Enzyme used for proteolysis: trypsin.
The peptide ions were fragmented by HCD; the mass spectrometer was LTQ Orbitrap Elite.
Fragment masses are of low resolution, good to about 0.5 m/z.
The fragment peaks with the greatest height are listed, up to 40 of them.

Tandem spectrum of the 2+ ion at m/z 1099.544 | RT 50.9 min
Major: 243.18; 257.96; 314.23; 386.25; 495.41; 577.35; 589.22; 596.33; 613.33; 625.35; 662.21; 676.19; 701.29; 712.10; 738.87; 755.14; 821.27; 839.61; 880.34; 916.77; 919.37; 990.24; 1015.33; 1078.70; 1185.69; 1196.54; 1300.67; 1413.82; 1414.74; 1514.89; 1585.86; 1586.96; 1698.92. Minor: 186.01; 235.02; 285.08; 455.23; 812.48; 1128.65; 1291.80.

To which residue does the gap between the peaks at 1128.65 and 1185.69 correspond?
A difference of 57.04 is observed; it matches glycine (G), residue mass 57.02.

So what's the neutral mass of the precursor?
Take the m/z, subtract 1.00728, multiply what remains by 2, and you get 2197.073 Da.

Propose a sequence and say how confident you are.
#1 GAEQNLATIDGLWQLSDNPR | 99%

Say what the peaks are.
257.96	b3
386.25	y3 or b4
596.33	b6-NH3
613.33	b6
701.29	y6
812.48	y7-NH3
1128.65	y9
1185.69	y10
1300.67	y11
1413.82	y12
1414.74	y12 13C
1514.89	y13
1585.86	y14
1586.96	y14 13C
1698.92	y15

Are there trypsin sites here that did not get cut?
Missed cleavages: none.

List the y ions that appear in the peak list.
y6, y9, y10, y11, y12, y13, y14 and y15.